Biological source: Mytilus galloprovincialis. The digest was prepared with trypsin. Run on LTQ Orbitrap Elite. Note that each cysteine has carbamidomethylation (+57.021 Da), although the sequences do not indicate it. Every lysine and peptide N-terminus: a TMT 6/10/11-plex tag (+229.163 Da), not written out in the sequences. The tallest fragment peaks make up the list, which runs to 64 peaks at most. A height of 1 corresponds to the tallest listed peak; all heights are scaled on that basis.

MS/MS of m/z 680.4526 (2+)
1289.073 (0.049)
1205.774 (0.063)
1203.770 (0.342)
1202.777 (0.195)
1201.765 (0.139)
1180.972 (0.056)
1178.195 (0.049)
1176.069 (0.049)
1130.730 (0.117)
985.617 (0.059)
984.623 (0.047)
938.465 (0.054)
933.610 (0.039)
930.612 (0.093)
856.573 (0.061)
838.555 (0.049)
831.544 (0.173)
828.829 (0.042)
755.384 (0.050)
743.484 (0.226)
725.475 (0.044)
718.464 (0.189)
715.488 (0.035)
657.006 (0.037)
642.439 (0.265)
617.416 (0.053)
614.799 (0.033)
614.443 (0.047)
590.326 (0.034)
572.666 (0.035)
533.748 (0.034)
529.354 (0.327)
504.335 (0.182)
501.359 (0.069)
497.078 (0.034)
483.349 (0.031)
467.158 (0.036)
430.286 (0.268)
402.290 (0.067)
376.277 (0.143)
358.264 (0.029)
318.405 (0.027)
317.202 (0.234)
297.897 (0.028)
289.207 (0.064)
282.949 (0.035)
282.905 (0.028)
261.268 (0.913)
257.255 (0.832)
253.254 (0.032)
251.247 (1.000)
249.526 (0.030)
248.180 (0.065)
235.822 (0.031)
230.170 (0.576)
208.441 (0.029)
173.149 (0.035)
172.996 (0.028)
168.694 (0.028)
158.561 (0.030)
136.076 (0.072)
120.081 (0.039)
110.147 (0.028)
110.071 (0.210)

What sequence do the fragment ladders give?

Converting the precursor at m/z 680.4526 (2+) to neutral mass gives 1358.891 Da.

y ladder, starting at 19.018 for water plus a proton, read from the C-terminus:
y1 376.277: +357.259 = K(+229.16)
y2 504.335: +128.058 = Q
y3 617.416: +113.081 = L/I
y4 718.464: +101.048 = T
y5 831.544: +113.080 = L/I
y6 930.612: +99.068 = V
Subtracting the last y ion from MH+: 429.29 = possibly L/I + S, or T + V, after taking off the terminal +229.16

b-ion ladder, read starting at the N-terminus, from a single proton (1.007):
b1 317.202: +316.195 = S with the terminal +229.16
b2 430.286: +113.084 = L/I
b3 529.354: +99.068 = V
b4 642.439: +113.085 = L/I
b5 743.484: +101.045 = T
b6 856.573: +113.089 = L/I
b7 984.623: +128.050 = Q
(MH+ - H2O) less the final b ion: 357.26 = K(+229.16)

SLVLTIQK is the matched peptide, and its calculated mass is 1358.890 Da. The ladders do not distinguish L from I.

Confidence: 99%
Peak labels:
230.170  intact tag
289.207  a_1
317.202  b_1
358.264  y_1-H2O
376.277  y_1
402.290  a_2
430.286  b_2
501.359  a_3
504.335  y_2
529.354  b_3
614.443  a_4
617.416  y_3
642.439  b_4
715.488  a_5
718.464  y_4
725.475  b_5-H2O
743.484  b_5
831.544  y_5
838.555  b_6-H2O
856.573  b_6
930.612  y_6
984.623  b_7